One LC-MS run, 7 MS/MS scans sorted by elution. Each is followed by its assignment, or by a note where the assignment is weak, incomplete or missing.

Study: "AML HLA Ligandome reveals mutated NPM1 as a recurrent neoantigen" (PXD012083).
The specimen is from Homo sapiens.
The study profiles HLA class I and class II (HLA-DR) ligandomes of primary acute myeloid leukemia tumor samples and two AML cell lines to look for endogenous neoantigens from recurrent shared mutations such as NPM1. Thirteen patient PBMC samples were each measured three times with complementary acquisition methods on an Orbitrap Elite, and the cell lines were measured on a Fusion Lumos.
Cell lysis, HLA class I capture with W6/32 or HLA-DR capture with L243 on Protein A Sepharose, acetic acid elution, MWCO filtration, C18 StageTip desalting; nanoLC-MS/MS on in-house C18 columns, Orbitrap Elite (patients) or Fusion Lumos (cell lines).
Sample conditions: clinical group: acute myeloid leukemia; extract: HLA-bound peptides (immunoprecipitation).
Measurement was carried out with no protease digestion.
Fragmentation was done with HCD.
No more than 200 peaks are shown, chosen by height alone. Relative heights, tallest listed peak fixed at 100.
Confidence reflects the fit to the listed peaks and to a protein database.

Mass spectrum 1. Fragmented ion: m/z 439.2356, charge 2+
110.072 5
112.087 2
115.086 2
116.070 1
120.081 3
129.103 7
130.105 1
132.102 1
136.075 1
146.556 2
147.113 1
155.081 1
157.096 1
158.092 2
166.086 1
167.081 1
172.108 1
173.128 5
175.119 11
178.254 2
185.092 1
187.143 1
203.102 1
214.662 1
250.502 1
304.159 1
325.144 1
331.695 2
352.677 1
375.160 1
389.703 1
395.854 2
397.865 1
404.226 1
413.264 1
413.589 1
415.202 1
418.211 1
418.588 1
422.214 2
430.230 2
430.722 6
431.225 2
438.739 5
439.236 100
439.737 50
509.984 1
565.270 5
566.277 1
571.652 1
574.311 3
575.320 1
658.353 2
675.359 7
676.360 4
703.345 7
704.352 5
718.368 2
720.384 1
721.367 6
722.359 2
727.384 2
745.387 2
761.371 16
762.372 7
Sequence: VGRFNER
Reliability: 0.90
Explained peaks: imm. R-NH3 (112.087), imm. F (120.081), a(2) (129.103), a(2)+i (130.105), b(2) (157.096), y(1)-NH3 (158.092), y(1) (175.119), y(2) (304.159), y(5)-NH3^2 (352.677), y(6)^2 (389.703), y(3) (418.211), precursor-H2O^2 (430.230), precursor-NH3^2 (430.722), precursor-NH3^2+i (431.225), precursor^2 (439.236), precursor^2+i (439.737), y(4) (565.270), y(4)+i (566.277), b(5) (574.311), b(5)+i (575.320), b(6) (703.345), b(6)+i (704.352), y(5) (721.367), y(6)-NH3 (761.371), y(6)-NH3+i (762.372)

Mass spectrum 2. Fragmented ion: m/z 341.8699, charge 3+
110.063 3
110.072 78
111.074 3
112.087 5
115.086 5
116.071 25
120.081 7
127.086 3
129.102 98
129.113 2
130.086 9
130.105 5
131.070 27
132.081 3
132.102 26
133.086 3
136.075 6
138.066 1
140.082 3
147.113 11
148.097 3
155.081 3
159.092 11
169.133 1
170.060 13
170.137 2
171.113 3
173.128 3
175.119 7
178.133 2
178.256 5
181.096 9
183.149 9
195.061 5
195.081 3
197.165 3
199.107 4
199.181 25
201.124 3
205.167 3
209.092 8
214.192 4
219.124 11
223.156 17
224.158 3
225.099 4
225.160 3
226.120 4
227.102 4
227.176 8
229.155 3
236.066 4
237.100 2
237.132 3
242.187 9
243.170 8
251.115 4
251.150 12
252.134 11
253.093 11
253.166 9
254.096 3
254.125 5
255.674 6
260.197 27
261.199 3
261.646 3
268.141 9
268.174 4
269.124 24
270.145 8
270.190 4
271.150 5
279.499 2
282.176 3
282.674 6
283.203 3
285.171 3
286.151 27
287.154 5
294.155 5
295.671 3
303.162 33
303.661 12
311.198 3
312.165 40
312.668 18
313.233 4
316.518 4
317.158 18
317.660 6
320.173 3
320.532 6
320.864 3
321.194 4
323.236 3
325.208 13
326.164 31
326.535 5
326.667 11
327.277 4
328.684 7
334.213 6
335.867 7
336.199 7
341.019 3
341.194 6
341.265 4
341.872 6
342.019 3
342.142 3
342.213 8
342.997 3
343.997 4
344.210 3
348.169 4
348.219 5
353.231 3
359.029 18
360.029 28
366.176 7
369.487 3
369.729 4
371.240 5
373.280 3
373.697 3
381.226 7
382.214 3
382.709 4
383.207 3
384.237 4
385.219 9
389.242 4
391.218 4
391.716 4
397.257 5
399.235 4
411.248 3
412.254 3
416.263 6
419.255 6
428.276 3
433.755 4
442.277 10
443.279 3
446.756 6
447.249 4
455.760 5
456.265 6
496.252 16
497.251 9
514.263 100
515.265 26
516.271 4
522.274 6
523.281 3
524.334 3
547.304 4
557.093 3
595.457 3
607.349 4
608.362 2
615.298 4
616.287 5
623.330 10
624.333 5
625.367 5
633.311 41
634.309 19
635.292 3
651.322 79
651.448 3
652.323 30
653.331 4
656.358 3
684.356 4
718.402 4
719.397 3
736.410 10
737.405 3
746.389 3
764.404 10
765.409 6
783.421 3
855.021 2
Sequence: ERIDHIKL
Reliability: 0.95
Explained peaks: imm. H (110.072), imm. H+i (111.074), imm. R-NH3 (112.087), imm. R (129.113), y(1) (132.102), internal HI-CO (223.156), internal HI-CO+i (224.158), internal DH-CO (225.099), y(2)-H2O (242.187), y(2)-NH3 (243.170), internal HI (251.150), internal DH (253.093), internal DH+i (254.096), y(4)^2 (255.674), y(2) (260.197), y(2)+i (261.199), b(2)-H2O (268.141), b(2)-NH3 (269.124), b(2) (286.151), b(2)+i (287.154), b(5)-H2O^2 (317.158), b(5)-H2O^2+i (317.660), b(5)^2 (326.164), b(5)^2+i (326.667), precursor-H2O^3 (335.867), precursor-H2O^3+i (336.199), precursor^3 (341.872), internal IDH (366.176), y(6)^2 (369.729), a(3) (371.240), y(3) (373.280), b(6)-H2O^2 (373.697), b(3)-H2O (381.226), b(6)^2 (382.709), b(6)^2+i (383.207), internal RID (385.219), b(3) (399.235), b(7)^2 (446.756), b(4)-H2O (496.252), b(4)-H2O+i (497.251), b(4) (514.263), b(4)+i (515.265), b(4)+2i (516.271), a(5) (623.330), a(5)+i (624.333), y(5) (625.367), b(5)-H2O (633.311), b(5)-H2O+i (634.309), b(5) (651.322), b(5)+i (652.323), b(5)+2i (653.331), a(6) (736.410), b(6)-H2O (746.389), b(6) (764.404), b(6)+i (765.409)

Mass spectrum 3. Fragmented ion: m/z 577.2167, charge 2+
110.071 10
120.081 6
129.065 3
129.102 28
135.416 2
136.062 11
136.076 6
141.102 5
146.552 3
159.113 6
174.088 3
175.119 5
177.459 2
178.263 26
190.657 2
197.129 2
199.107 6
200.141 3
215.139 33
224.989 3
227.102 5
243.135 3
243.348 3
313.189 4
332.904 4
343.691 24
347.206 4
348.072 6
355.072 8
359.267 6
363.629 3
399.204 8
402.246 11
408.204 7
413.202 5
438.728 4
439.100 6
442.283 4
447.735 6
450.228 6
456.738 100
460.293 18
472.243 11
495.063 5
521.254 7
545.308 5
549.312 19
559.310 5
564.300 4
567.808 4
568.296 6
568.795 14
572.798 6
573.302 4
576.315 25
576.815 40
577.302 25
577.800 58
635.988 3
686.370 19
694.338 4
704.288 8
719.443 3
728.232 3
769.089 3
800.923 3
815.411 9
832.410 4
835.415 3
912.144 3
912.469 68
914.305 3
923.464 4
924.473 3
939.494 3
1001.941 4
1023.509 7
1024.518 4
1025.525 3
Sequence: unknown

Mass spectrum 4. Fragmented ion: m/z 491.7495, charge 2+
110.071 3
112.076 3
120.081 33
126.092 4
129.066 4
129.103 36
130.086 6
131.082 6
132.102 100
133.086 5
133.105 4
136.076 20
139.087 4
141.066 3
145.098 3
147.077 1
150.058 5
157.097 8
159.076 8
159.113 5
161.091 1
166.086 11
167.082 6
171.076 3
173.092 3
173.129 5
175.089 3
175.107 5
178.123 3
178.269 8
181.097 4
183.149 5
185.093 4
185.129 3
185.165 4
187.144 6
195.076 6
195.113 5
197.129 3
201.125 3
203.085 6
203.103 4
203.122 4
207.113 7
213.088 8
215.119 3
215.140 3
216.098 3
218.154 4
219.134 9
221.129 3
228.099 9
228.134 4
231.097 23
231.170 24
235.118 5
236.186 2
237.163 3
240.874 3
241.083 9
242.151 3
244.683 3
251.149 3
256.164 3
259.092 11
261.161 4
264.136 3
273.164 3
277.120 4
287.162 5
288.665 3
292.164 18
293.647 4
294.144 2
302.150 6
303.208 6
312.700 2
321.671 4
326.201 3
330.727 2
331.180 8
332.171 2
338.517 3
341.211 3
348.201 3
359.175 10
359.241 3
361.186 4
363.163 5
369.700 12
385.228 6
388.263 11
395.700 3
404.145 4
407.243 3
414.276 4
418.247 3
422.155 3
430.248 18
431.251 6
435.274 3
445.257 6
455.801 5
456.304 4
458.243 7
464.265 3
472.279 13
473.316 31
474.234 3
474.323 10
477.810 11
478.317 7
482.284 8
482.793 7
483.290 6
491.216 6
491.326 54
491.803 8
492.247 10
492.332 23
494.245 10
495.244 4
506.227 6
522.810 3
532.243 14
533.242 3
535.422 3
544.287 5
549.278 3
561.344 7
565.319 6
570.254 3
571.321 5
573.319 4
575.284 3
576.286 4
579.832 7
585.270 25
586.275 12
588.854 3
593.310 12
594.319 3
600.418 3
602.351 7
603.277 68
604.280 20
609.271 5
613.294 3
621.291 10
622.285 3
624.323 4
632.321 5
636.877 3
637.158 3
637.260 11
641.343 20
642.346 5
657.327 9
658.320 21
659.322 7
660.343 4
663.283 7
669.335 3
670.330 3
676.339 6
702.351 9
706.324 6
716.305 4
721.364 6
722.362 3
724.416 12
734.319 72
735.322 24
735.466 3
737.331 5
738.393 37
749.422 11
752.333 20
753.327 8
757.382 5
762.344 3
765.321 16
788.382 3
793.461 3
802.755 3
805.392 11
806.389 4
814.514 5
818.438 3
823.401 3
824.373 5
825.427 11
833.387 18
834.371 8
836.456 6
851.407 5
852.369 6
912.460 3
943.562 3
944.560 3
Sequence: EEYKAMVL
Reliability: 0.80
Close rivals: other (0.20)
Explained peaks: y(1) (132.102), y(1)+i (133.105), imm. Y (136.076), a(2) (231.097), y(2) (231.170), b(2)-H2O (241.083), b(2) (259.092), internal KAM (331.180), b(3)-H2O (404.145), b(3) (422.155), internal KAMV (430.248), internal KAMV+i (431.251), internal EYKA (492.247), internal YKAM (494.245), internal YKAM+i (495.244), b(4)-H2O (532.243), b(4)-H2O+i (533.242), y(5) (561.344), b(5)-H2O (603.277), b(5)-H2O+i (604.280), b(5) (621.291), y(6) (724.416), b(6)-H2O (734.319), b(6)-H2O+i (735.322), b(6) (752.333), a(7) (823.401), b(7)-H2O (833.387), b(7)-NH3 (834.371), b(7) (851.407)

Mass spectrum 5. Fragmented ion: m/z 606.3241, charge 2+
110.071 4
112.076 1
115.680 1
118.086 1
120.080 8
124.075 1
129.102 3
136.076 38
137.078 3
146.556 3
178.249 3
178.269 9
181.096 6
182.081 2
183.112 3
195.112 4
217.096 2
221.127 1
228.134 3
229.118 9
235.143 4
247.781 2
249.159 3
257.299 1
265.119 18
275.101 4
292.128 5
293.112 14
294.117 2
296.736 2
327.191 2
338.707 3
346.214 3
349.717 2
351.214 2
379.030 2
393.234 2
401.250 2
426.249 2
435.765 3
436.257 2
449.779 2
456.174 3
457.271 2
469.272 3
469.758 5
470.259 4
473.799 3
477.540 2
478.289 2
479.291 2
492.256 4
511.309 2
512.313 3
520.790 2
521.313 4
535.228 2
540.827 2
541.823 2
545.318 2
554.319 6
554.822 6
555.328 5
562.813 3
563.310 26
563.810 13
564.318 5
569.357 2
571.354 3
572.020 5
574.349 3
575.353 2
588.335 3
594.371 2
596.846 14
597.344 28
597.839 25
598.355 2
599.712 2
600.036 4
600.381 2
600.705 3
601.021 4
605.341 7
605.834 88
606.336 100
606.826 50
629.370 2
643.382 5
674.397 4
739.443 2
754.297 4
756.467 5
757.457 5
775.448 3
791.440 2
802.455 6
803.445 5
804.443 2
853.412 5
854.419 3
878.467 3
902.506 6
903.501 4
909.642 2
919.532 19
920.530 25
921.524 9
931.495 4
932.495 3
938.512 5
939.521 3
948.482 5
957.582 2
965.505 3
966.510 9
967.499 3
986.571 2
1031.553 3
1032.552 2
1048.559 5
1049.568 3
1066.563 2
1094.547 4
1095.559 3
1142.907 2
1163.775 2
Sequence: YEYLRQLQV
Reliability: 0.99
Explained peaks: y(1) (118.086), imm. Y (136.076), imm. Y+i (137.078), y(2)-H2O (228.134), y(2)-NH3 (229.118), a(2) (265.119), b(2)-H2O (275.101), b(2) (293.112), b(2)+i (294.117), b(3) (456.174), y(4)-H2O (469.272), y(5) (643.382), y(6)-NH3 (739.443), y(6) (756.467), b(6) (853.412), b(6)+i (854.419), y(7)-NH3 (902.506), y(7) (919.532), b(7)-H2O (948.482), b(7) (966.510), y(8)-NH3 (1031.553), y(8)-NH3+i (1032.552), y(8) (1048.559), y(8)+i (1049.568), a(8) (1066.563), b(8) (1094.547), b(8)+i (1095.559)

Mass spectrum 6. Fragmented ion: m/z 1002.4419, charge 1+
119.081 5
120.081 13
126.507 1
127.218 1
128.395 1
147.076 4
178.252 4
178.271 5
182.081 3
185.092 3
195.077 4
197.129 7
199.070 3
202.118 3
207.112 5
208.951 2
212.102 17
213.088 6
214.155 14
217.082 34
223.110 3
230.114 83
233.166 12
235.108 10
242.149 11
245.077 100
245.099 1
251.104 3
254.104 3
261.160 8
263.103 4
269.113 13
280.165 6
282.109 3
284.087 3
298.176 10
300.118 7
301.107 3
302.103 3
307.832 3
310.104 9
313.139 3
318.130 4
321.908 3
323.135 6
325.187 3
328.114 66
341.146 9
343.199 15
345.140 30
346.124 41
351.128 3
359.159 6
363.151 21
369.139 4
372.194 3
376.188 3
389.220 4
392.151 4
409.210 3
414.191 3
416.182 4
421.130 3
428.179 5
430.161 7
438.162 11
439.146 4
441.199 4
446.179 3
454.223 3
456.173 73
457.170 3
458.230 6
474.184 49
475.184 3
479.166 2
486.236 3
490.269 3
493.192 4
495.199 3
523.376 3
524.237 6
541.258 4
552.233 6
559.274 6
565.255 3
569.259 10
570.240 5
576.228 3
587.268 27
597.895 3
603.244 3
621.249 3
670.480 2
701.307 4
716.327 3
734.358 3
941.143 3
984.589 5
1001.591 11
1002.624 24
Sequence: DETQIFSY
Reliability: 0.90
Explained peaks: imm. F (120.081), y(1) (182.081), a(2) (217.082), b(2) (245.077), y(2)-H2O (251.104), y(2) (269.113), a(3) (318.130), internal TQI-H2O (325.187), internal ETQ-H2O (341.146), internal TQI (343.199), b(3) (346.124), internal ETQ (359.159), internal QIF (389.220), y(3) (416.182), b(4)-H2O (456.173), b(4) (474.184), b(4)+i (475.184), internal TQIF (490.269), a(5) (559.274), b(5)-H2O (569.259), b(5)-NH3 (570.240), b(5) (587.268), b(6)-H2O (716.327)

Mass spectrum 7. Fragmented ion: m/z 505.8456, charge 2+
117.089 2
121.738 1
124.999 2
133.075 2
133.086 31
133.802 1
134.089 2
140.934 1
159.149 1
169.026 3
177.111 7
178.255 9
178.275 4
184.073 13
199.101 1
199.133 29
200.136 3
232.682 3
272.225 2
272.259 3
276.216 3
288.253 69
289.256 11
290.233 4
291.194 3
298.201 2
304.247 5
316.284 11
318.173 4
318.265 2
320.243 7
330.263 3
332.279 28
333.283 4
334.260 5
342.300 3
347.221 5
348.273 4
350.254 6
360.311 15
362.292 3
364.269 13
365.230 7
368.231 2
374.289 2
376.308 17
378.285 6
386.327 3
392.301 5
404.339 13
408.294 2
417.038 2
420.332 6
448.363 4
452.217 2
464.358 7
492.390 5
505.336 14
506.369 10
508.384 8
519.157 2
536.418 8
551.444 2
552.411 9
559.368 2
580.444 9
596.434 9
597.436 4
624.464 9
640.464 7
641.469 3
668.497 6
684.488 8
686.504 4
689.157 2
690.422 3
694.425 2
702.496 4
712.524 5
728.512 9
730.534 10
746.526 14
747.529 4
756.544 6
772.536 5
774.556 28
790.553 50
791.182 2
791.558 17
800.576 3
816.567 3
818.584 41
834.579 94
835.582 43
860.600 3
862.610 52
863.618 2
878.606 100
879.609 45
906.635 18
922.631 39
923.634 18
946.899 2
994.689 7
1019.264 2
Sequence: none found